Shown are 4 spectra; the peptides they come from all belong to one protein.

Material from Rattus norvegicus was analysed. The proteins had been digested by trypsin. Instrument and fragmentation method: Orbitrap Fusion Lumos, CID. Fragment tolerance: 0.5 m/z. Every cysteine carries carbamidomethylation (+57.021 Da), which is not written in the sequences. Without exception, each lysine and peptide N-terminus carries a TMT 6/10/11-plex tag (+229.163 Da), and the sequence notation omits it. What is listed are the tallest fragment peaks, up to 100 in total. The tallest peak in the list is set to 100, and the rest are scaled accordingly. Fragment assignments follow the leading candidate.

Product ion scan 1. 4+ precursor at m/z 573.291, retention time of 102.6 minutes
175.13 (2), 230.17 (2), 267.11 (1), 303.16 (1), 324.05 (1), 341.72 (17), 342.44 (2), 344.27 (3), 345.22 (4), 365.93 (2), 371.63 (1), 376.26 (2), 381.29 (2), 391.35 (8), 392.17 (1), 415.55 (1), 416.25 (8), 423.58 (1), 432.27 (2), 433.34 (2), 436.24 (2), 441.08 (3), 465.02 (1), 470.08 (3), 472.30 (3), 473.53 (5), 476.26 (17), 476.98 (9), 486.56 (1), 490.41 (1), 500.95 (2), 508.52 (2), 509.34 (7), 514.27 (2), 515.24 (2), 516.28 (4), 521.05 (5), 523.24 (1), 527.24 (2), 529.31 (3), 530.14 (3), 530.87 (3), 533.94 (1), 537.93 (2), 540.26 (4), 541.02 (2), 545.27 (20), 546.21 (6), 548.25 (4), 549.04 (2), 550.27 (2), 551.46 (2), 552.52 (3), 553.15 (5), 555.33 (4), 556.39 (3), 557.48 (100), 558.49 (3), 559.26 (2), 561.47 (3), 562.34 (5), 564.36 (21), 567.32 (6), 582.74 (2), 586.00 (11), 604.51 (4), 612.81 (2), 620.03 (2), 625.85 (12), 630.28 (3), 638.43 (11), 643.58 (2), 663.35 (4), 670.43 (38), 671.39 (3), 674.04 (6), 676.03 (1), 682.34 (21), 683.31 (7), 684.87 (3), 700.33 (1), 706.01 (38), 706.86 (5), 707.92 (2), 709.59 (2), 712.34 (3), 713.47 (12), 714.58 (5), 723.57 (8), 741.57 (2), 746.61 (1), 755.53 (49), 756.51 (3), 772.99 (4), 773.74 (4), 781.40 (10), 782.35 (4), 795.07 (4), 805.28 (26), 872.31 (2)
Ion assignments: 416.25 -> y3 +IQR | 545.27 -> y4 +E | 682.34 -> y5 +H | 341.72 -> y5²⁺ | 781.40 -> y6 +V | 391.35 -> y6²⁺ | 476.26 -> y8²⁺ +AV | 345.22 -> b1 +D | 670.43 -> b9²⁺ | 706.01 -> b10²⁺ +A | 755.53 -> b11²⁺ +V | 805.28 -> b12²⁺ +V | 625.85 -> b14³⁺ +HE | 546.21 -> y4 13C | 683.31 -> y5 13C | 782.35 -> y6 13C
Best hit: DRSQM[+15.9949]PYTDAVVHEIQR
Match probability: 99%

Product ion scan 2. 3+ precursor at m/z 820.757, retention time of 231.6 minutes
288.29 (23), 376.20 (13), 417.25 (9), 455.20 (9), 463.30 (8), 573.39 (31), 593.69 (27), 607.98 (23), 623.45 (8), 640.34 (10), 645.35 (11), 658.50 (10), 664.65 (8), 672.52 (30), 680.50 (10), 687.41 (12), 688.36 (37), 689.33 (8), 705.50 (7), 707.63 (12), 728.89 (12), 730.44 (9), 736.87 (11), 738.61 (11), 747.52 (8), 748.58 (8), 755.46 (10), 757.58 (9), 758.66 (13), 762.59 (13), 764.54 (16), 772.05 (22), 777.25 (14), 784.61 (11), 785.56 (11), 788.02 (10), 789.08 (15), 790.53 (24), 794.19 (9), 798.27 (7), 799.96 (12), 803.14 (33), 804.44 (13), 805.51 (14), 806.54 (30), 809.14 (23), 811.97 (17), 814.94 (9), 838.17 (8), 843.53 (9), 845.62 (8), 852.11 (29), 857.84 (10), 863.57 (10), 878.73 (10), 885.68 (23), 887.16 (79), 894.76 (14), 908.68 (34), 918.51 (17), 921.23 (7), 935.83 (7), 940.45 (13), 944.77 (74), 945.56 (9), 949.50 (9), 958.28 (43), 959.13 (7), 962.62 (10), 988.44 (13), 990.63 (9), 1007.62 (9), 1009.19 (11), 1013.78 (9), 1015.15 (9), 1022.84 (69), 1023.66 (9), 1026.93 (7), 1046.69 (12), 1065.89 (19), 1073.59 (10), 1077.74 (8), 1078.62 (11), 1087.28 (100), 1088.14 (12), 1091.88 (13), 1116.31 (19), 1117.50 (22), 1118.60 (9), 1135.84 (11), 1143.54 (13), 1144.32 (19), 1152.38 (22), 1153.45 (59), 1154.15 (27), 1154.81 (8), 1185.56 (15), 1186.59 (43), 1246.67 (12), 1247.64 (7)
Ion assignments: 288.29 -> y2 +LR | 417.25 -> y3 +E | 645.35 -> y5 +VE | 918.51 -> y7 +CL | 1046.69 -> y8 +Q | 1117.50 -> y9 +A | 1246.67 -> y10 +E | 809.14 -> y13²⁺ +IQE | 887.16 -> y14²⁺ +R | 944.77 -> y15²⁺ +D | 1009.19 -> y16²⁺ +E | 1065.89 -> y17²⁺ +I | 573.39 -> b3 +TIE | 607.98 -> b8²⁺ | 672.52 -> b9²⁺ +E | 772.05 -> b11²⁺ +AQ | 852.11 -> b12²⁺ +C | 908.68 -> b13²⁺ +L | 958.28 -> b14²⁺ +V | 1022.84 -> b15²⁺ +E | 1087.28 -> b16²⁺ +E | 1143.54 -> b17²⁺ +L | 688.36 -> b4 or y11²⁺ | 814.94 -> prec-H2O³⁺ | 1118.60 -> y9 13C | 1247.64 -> y10 13C
Best hit: TIEDRIQEEAQCLVEELR
Match probability: 99%

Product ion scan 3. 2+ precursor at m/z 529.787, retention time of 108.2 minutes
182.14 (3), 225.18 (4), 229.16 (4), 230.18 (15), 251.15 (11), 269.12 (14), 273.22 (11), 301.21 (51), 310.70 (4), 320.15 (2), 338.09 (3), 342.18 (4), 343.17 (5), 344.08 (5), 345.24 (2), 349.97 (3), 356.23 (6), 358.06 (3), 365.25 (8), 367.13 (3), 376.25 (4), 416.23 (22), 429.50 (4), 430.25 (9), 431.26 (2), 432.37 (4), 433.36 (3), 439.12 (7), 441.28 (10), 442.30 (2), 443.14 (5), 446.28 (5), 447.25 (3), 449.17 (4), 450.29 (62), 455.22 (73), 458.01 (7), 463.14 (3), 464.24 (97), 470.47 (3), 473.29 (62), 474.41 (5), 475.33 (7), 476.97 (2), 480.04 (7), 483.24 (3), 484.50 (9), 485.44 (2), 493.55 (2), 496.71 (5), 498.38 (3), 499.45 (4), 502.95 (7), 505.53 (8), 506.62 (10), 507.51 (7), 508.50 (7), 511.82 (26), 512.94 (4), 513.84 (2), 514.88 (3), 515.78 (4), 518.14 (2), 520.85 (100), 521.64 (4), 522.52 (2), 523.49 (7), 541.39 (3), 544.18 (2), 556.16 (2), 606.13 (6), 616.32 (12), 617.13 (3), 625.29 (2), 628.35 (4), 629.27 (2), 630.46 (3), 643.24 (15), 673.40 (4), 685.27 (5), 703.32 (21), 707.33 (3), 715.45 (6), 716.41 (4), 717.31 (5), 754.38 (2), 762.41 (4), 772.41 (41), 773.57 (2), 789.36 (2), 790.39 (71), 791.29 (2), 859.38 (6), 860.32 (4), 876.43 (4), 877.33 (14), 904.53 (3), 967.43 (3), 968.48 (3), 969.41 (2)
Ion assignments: 269.12 -> y2 +HL | 356.23 -> y3 +S | 443.14 -> y4 +S | 643.24 -> y6 +SL | 301.21 -> b1 +A | 416.23 -> b2 +D | 616.32 -> b4 +SL | 703.32 -> b5 +S | 790.39 -> b6 +S | 464.24 -> b7²⁺ +H | 251.15 -> y2-H2O | 625.29 -> y6-H2O | 772.41 -> b6-H2O | 273.22 -> a1 | 475.33 -> a3 | 520.85 -> prec-H2O²⁺ | 617.13 -> b4 13C | 773.57 -> b6-H2O 13C | 791.29 -> b6 13C
Best hit: ADSLSSHL
Match probability: 99%

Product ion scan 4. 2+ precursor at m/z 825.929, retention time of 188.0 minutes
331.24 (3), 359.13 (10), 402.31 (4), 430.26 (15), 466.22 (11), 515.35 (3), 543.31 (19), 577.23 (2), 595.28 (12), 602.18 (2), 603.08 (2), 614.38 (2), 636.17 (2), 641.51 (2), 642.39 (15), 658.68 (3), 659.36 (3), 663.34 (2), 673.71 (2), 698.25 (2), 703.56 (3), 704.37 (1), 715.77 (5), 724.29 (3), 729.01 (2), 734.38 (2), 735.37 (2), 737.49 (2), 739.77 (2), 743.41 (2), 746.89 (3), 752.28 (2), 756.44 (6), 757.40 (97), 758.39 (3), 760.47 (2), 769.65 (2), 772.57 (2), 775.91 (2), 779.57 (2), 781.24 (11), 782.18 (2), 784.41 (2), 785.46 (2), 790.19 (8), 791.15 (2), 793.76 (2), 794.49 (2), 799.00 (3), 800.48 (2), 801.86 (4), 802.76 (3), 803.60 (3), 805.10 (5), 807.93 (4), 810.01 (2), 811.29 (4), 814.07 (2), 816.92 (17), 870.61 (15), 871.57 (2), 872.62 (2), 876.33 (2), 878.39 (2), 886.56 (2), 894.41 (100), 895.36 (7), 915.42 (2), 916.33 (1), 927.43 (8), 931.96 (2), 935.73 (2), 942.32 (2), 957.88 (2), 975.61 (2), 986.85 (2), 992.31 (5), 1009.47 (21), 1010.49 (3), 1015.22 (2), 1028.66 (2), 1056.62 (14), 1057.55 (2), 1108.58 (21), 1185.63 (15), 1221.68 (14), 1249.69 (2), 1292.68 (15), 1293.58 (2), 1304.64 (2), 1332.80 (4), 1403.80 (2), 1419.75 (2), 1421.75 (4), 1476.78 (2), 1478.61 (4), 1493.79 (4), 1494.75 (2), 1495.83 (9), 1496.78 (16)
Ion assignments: 466.22 -> y4 | 595.28 -> y5 +E | 724.29 -> y6 +E | 781.24 -> y7 +G | 894.41 -> y8 +L | 1009.47 -> y9 +D | 1108.58 -> y10 +V | 1221.68 -> y11 +L | 1292.68 -> y12 +A | 359.13 -> b1 +E | 430.26 -> b2 +A | 543.31 -> b3 +L | 642.39 -> b4 +V | 757.40 -> b5 +D | 870.61 -> b6 +L | 927.43 -> b7 +G | 1056.62 -> b8 +E | 1185.63 -> b9 +E | 1332.80 -> b10 +F | 1419.75 -> b11 +S | 1476.78 -> b12 +G | 577.23 -> y5-H2O | 331.24 -> a1 | 402.31 -> a2 | 515.35 -> a3 | 816.92 -> prec-H2O²⁺ | 758.39 -> b5 13C | 782.18 -> y7 13C | 871.57 -> b6 13C | 895.36 -> y8 13C | 1010.49 -> y9 13C | 1057.55 -> b8 13C | 1293.58 -> y12 13C
Best hit: EALVDLGEEFSGR
Match probability: 99%

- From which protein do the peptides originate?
  Cytochrome P450 2C11 (Cyp2c11, P08683).

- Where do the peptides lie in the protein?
  EALVDLGEEFSGR (85-97), TIEDRIQEEAQCLVEELR (140-157), DRSQMPYTDAVVHEIQR (341-357), ADSLSSHL (493-500).

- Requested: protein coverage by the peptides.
  Sequence coverage: 56/500 residues, 11%.